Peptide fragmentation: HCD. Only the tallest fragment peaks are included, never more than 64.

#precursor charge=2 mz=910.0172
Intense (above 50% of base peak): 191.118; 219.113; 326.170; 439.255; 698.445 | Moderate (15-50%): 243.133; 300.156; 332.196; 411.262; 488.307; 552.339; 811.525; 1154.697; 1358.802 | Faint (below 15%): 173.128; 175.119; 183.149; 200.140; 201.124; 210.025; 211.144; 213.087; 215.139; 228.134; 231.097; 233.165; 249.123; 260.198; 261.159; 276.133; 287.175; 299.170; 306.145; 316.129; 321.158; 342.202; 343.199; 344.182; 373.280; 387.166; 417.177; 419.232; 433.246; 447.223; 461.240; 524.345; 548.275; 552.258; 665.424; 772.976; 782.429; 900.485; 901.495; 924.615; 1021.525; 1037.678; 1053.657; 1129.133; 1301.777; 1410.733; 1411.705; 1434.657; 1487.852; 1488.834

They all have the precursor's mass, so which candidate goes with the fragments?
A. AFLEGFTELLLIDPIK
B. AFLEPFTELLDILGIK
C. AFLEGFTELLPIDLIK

C, AFLEGFTELLPIDLIK. b and y ions that find a matching peak: 12 for A, 6 for B and 14 for C.

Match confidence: 99%
Fragment assignments:
698.445 → y6+
219.113 → b2+
326.170 → internal PID
191.118 → a2+
439.255 → internal LPID
1154.697 → y10+
811.525 → y7+
243.133 → internal LE
1358.802 → y12+
552.339 → internal PIDLI
488.307 → y4+
332.196 → b3+
300.156 → internal LEG
1053.657 → y9+
924.615 → y8+
215.139 → internal LE-CO
344.182 → internal TEL
249.123 → internal FT
1487.852 → y13+
183.149 → internal LP-CO
211.144 → internal LP
260.198 → y2+
231.097 → internal TE
1301.777 → y11+
233.165 → internal FL-CO
373.280 → y3+
901.495 → precursor-NH3++
433.246 → a4+
447.223 → internal FLEG
342.202 → internal IDL
306.145 → internal GFT
461.240 → b4+
261.159 → internal FL
213.087 → internal TE-H2O